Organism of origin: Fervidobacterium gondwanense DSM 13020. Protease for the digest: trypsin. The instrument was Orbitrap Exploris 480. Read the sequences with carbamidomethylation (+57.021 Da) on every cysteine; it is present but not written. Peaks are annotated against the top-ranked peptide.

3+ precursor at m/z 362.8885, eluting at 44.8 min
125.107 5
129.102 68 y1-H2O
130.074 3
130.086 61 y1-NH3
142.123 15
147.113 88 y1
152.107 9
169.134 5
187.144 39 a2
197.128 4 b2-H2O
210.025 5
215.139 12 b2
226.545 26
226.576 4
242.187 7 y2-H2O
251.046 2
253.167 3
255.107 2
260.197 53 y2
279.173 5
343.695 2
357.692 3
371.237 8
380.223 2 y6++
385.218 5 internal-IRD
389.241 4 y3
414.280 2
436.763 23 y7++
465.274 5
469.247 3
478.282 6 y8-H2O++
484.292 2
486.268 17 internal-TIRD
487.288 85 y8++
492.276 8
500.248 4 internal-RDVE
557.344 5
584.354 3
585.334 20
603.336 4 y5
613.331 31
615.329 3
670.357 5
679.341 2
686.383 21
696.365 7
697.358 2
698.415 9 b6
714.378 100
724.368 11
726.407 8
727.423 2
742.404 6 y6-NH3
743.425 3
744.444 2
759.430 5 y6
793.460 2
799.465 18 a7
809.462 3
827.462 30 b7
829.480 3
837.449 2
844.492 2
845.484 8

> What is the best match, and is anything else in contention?
- LTIRDVELK, probability 0.99

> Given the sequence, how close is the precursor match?
A theoretical m/z of 362.8888 puts the error at -0.7 ppm.

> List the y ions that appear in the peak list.
y1, y2, y3, y5, y6, y7 and y8.